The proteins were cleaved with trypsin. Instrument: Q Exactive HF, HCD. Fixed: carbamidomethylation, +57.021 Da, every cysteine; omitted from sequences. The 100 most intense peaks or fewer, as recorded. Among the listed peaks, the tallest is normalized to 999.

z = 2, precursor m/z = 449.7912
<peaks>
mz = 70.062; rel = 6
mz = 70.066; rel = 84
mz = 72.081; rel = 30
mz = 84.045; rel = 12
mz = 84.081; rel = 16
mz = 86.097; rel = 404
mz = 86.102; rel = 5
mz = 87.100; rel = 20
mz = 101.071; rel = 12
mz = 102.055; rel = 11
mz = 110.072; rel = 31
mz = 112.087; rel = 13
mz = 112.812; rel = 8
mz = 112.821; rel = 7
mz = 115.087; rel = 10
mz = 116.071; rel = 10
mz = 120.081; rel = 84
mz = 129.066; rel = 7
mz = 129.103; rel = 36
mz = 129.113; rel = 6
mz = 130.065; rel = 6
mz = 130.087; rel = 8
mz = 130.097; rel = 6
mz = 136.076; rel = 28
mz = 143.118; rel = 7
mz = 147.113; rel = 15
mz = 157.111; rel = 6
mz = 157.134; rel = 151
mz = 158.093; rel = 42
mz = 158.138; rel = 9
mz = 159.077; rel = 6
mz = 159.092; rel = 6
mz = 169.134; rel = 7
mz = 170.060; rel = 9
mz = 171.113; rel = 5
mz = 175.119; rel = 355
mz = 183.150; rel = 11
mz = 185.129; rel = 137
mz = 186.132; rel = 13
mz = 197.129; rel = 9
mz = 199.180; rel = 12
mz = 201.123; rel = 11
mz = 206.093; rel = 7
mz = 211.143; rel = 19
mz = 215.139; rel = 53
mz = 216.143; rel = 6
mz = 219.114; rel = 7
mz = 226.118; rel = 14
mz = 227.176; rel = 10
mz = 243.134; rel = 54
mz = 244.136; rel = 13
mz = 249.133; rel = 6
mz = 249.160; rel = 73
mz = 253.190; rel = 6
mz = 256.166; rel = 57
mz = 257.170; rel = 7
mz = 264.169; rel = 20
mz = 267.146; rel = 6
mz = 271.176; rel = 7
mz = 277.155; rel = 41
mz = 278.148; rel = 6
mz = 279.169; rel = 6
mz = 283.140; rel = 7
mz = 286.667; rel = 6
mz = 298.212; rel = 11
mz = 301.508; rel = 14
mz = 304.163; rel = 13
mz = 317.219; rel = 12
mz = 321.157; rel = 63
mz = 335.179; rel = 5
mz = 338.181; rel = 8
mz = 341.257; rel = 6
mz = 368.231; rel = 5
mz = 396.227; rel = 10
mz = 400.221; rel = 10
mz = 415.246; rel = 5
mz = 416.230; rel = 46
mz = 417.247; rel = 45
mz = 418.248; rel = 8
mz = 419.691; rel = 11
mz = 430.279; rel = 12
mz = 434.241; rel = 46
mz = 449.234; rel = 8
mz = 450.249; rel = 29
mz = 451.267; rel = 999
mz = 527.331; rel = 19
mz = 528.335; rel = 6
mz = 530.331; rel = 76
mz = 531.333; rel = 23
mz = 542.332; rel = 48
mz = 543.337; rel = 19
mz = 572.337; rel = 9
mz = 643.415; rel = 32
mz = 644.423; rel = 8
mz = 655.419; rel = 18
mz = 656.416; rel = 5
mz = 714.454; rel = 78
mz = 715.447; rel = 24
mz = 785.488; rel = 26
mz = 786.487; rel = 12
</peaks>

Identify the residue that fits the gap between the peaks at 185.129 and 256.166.
The gap equals 71.037 and corresponds to alanine (A), which has a residue mass of 71.037.

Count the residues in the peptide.
It contains 8 residues.

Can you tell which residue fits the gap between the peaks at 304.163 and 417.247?
The interval measures 113.084 and matches leucine or isoleucine (L/I), residue mass 113.084.

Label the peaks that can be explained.
y1 175.119 | y2 304.163 | y3 417.247 | y4 530.331 | y5 643.415 | y6 714.454 | y7 785.488 | b2 185.129 | b3 256.166 | y1-18 157.111 | y1-17 158.093 | y3-17 400.221 | a2 157.134 | LL-28 internal 199.180 | LE-28 internal 215.139 | LL internal 227.176 | LE internal 243.134 | ALL internal 298.212 | immonium E-18 84.045 | immonium L/I 86.097 | immonium E 102.055 | immonium R-17 112.087 | immonium R 129.113 | immonium L/I iso1 87.100 | a2 iso1 158.138 | b2 iso1 186.132 | LE-28 internal iso1 216.143 | LE internal iso1 244.136 | b3 iso1 257.170 | y3 iso1 418.248 | y4 iso1 531.333 | y5 iso1 644.423 | y7 iso1 786.487

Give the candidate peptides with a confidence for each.
1. LAALLLER | confident, 99%

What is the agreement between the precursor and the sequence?
We calculate m/z 449.7897, so the error is +3.4 ppm.

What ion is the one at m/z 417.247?
Peak at m/z 417.247, assigned y3: the last 3 residues (LER), charge 1+.

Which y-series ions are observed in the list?
y1, y2, y3, y4, y5, y6 and y7.

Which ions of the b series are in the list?
b2 and b3.